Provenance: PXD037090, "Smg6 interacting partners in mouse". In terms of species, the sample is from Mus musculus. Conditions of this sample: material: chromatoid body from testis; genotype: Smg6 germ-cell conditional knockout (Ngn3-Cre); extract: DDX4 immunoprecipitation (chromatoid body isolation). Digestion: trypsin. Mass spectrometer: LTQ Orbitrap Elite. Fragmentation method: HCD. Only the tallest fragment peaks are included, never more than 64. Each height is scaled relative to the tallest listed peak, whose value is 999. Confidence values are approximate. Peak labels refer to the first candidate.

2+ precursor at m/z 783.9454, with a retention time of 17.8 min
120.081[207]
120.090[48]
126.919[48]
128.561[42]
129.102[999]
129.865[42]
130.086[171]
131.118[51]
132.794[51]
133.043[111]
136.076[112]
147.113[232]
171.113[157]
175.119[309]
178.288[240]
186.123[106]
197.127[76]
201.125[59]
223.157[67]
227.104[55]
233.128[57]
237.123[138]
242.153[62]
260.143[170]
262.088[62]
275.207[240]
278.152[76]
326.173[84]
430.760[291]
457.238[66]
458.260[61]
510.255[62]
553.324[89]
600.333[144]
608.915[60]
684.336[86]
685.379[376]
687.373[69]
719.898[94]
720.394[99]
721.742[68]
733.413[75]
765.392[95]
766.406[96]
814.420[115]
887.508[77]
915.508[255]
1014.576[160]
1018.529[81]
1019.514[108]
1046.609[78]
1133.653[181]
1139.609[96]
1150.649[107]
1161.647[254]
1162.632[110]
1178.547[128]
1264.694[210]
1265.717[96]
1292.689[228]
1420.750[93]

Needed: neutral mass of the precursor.
With 1.00728 as the proton mass, (m/z − 1.00728) × 2 = 1565.876 Da.

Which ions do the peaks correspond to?
  147.113 y1+
  275.207 y2+
  553.324 y4+
  1150.649 y9+
  915.508 b7+
  458.260 b7++
  1014.576 b8+
  1161.647 b9+
  1292.689 b10+
  1420.750 b11+
  129.102 y1-H2O+
  130.086 y1-NH3+
  887.508 a7+
  1133.653 a9+
  1264.694 a10+
  120.081 immonium F

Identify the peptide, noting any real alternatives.
1. IFRQQLEVFMKK (prob. 99%)

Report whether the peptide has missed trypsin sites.
The enzyme failed to cut after R3 and K11, giving a count of 2.

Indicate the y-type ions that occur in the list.
y1, y2, y4 and y9.

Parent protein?
Betaine--homocysteine S-methyltransferase 1 (Bhmt, O35490), residues 140 to 151; number of other genes with the same peptide: 1.